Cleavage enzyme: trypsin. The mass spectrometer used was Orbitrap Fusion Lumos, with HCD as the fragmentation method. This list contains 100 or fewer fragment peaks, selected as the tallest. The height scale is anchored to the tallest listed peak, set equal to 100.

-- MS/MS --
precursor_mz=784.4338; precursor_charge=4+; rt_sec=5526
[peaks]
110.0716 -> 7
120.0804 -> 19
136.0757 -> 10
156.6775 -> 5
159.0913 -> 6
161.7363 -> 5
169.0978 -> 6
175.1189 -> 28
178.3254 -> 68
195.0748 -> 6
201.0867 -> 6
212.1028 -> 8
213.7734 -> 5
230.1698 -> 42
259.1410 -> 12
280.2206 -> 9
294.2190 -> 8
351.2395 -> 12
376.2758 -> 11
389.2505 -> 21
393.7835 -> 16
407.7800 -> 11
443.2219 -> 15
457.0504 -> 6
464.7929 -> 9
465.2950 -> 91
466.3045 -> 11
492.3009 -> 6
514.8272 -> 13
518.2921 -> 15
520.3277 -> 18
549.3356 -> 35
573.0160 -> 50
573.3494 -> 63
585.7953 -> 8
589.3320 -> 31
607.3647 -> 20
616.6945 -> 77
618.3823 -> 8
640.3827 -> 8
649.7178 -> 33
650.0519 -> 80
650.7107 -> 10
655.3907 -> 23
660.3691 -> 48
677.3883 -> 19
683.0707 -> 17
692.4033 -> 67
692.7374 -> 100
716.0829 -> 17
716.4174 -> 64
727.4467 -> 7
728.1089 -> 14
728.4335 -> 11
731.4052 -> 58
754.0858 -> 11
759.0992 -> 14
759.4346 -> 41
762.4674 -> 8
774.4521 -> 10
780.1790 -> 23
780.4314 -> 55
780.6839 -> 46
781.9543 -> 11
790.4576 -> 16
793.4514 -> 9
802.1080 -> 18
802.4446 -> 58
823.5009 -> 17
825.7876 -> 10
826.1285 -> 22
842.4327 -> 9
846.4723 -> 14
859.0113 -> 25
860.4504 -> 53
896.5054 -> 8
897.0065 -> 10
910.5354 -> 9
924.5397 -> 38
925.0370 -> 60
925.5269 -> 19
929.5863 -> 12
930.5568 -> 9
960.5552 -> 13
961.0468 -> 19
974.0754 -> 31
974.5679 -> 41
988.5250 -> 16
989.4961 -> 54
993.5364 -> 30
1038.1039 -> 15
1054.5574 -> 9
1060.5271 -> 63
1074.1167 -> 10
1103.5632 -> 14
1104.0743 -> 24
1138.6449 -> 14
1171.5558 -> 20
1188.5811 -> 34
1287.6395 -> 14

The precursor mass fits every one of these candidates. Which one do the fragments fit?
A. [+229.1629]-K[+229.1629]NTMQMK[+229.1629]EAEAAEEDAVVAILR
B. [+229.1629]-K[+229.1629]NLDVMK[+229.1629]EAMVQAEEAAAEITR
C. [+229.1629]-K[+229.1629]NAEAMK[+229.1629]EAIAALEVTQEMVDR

Option B, [+229.1629]-K[+229.1629]NLDVMK[+229.1629]EAMVQAEEAAAEITR. b and y ions matched in the spectrum: 3 for A, 33 for B and 3 for C.

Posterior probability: 0.99
Ions assigned:
y1 +R	175.1189
y3 +IT	389.2505
y4 +E	518.2921
y5 +A	589.3320
y6 +A	660.3691
y7 +A	731.4052
y8 +E	860.4504
y9 +E	989.4961
y10 +A	1060.5271
y11 +Q	1188.5811
y12 +V	1287.6395
y16^2+	988.5250
y18^2+ +VM	1103.5632
b1^2+ +[+229.1629]-K[+229.1629]	294.2190
b2^2+ +N	351.2395
b3^2+ +L	407.7800
b4 +D	929.5863
b4^2+	465.2950
b5^2+ +V	514.8272
b8^2+ +MK[+229.1629]E	823.5009
b8^3+	549.3356
b9^2+ +A	859.0113
b9^3+	573.0160
b10^2+ +M	924.5397
b10^3+	616.6945
b11^2+ +V	974.0754
b11^3+	649.7178
b12^2+ +Q	1038.1039
b12^3+	692.4033
b13^3+ +A	716.0829
b14^3+ +E	759.0992
b15^3+ +E	802.1080
b16^3+ +A	825.7876
y2-NH3	259.1410
y8-H2O	842.4327
y11-NH3	1171.5558
y11-H2O^2+	585.7953
parent-NH3^4+	780.1790
int EA	201.0867
intact tag	230.1698
b9^3+ isotope	573.3494
b12^3+ isotope	692.7374
parent-NH3^4+ isotope	780.4314
parent-NH3^4+ 2nd isotope	780.6839
b16^3+ isotope	826.1285
b10^2+ isotope	925.0370
y18^2+ isotope	1104.0743